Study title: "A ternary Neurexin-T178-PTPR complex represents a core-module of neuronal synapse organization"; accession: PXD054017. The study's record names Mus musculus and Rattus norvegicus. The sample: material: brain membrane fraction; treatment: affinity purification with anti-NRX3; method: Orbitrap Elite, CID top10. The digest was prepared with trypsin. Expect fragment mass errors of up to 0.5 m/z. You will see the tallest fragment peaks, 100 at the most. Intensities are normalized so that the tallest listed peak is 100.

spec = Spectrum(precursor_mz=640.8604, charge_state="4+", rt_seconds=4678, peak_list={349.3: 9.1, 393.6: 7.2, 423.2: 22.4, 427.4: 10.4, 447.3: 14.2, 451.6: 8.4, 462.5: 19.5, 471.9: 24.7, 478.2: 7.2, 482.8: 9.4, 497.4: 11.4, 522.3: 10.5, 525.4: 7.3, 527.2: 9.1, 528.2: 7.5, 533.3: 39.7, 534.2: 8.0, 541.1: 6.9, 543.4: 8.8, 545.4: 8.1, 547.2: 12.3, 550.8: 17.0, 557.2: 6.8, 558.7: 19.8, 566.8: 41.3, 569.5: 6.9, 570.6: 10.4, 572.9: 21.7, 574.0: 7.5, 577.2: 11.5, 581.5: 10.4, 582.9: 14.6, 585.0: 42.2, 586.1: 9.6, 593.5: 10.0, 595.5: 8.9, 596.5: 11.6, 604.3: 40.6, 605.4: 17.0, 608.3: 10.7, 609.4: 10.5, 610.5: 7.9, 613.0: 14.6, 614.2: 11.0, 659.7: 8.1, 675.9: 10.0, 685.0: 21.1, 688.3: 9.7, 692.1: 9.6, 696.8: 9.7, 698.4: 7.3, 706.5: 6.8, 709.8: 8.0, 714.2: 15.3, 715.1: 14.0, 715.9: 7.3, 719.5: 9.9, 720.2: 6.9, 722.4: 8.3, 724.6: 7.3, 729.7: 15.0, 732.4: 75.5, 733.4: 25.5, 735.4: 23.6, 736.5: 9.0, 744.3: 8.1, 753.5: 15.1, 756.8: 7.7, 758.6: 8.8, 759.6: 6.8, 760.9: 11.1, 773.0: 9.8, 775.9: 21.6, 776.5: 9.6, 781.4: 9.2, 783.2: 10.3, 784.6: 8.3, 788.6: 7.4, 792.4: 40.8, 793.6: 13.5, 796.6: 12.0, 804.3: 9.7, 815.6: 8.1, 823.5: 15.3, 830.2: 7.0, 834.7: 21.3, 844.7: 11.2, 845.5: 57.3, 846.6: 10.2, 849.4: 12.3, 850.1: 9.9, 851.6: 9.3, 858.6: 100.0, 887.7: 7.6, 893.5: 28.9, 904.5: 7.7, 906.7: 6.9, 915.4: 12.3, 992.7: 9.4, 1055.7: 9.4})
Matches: {"MLQM[Oxidation]LVLPLIISSLVTGMAALDSK": "50%", "M[Oxidation]LQMLVLPLIISSLVTGMAALDSK": "45%"}
Annotation (best match): 349.3 is y3, 533.3 is y5, 534.2 is y5 13C, 585.0 is b10^2, 604.3 is y6, 605.4 is y6 13C, 685.0 is b12^2, 732.4 is b6, 733.4 is b6 13C, 735.4 is y7, 736.5 is y7 13C, 753.5 is y15^2, 792.4 is y8, 834.7 is b15^2, 845.5 is b7, 846.6 is b7 13C, 858.6 is y17^2, 893.5 is y9, 904.5 is b17-H2O^2